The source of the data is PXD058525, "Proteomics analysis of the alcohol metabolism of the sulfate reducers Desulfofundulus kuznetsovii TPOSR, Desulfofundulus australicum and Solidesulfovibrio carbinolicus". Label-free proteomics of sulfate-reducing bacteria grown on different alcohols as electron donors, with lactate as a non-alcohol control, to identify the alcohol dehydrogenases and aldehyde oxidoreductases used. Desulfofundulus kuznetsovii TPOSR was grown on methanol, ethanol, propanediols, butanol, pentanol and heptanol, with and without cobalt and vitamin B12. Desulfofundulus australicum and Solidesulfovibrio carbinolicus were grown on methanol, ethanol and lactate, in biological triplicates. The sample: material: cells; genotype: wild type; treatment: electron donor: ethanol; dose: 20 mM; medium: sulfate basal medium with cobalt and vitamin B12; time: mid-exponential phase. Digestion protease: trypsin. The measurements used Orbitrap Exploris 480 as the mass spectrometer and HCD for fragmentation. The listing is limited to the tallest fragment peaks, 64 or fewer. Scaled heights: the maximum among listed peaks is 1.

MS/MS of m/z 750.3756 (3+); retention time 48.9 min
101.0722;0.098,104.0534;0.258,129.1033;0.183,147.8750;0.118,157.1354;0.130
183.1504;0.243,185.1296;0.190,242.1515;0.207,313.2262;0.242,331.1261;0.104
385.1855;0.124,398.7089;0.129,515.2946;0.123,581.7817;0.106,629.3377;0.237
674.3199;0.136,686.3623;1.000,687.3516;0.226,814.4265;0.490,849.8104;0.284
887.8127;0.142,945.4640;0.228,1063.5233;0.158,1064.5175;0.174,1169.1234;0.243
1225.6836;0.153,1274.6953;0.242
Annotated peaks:
515.2946  y5
629.3377  y7
686.3623  y8
814.4265  y9
945.4640  y10
331.1261  b4
674.3199  b7
1063.5233  b10
398.7089  y9-H2O²⁺
101.0722  a2
242.1515  internal VAA
104.0534  M immonium
1064.5175  b10 isotope
Call: AGSDPVFLEFVAAMQGGGPAATR (prob. 0.90)
Modifications: none; Molecular formula: C99H153N27O31S; Precursor mass error: +4.6 ppm; Share of listed intensity explained: 56%; Bond coverage: 8 of 22; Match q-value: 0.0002; Protein: Membrane protein 6-pyruvoyl-tetrahydropterin synthase-related domain-containing protein (C3Y92_01345, A0A4P6HHX3); Residues the ladder does not order: A1-D4, P5-F7, L8-F10, V11-A13, P19-R23